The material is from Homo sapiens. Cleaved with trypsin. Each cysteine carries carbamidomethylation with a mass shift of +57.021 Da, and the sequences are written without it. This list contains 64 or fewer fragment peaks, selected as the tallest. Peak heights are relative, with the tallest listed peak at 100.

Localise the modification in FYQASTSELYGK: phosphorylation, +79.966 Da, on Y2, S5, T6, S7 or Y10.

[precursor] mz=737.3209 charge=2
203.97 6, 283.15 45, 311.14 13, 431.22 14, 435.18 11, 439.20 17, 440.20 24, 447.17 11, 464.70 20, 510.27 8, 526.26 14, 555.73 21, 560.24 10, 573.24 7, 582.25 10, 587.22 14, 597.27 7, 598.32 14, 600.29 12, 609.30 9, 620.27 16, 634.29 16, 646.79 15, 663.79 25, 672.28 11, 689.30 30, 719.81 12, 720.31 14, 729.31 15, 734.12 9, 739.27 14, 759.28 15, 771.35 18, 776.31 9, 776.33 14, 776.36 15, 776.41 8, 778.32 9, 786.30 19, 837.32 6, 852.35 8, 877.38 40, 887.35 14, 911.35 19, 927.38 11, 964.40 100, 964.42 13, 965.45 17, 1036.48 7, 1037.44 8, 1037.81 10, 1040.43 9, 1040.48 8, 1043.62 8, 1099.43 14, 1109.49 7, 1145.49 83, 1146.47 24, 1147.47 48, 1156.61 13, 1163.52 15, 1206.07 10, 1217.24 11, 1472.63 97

The peptide is FYQASTSELY[+79.9663]GK, with the modification on Y10. On the basis of y3 at 447.17, y4 at 560.24 and y5 at 689.30, the site that fits is Y10, not S7. With the modification on Y10 there is a fit to y3 at 447.17, y5 at 689.30 and y6 at 776.33; with it on T6 there is not. Checked against y5 at 689.30, y6 at 776.33 and y7 at 877.38: Y10 fits, no fit for S5.

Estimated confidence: near certain, 99%
Ion assignments: 283.15: a2; 311.14: b2; 431.22: internal TSEL; 439.20: b3; 447.17: y3; 560.24: y4; 573.24: y10-H2O²⁺; 582.25: y10²⁺; 597.27: b5; 663.79: y11²⁺; 672.28: y5-NH3; 689.30: y5; 776.33: y6; 877.38: y7; 964.40: y8; 1145.49: y10-H2O; 1146.47: y10-NH3; 1163.52: y10